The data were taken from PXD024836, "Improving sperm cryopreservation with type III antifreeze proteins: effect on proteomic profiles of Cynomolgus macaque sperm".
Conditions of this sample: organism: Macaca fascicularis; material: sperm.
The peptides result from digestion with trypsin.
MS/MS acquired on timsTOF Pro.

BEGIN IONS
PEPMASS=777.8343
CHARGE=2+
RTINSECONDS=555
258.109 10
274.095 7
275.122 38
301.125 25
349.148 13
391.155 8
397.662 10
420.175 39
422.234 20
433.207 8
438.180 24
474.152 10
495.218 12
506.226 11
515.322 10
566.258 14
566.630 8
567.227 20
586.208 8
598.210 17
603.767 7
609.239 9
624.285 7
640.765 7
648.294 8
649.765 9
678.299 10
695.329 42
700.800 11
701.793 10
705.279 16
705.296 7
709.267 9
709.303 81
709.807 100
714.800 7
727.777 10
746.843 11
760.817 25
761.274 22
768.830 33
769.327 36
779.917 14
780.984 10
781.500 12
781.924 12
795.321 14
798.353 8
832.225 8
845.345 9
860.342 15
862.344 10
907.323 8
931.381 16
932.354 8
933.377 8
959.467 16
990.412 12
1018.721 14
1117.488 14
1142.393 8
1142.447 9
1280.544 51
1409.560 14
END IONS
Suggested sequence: HHYC(+57.02)YVASDFQK, 99%
Modifications: carbamidomethylation on C4
Monoisotopic mass: 1553.6721 Da
Error: -11.6 ppm
Matched intensity: 59%
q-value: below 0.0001
Peaks accounted for: 422.234 y3; 624.285 y5; 695.329 y6; 1117.488 y9; 1280.544 y10; 709.303 y11++; 275.122 b2; 438.180 b3; 598.210 b4; 761.274 b5; 860.342 b6; 931.381 b7; 567.227 b9++; 640.765 b10++; 678.299 y6-NH3; 700.800 y11-NH3++; 420.175 b3-H2O; 768.830 precursor-H2O++; 769.327 precursor-NH3++; 301.125 int(HY); 391.155 int(DFQ); 709.807 y11++ iso1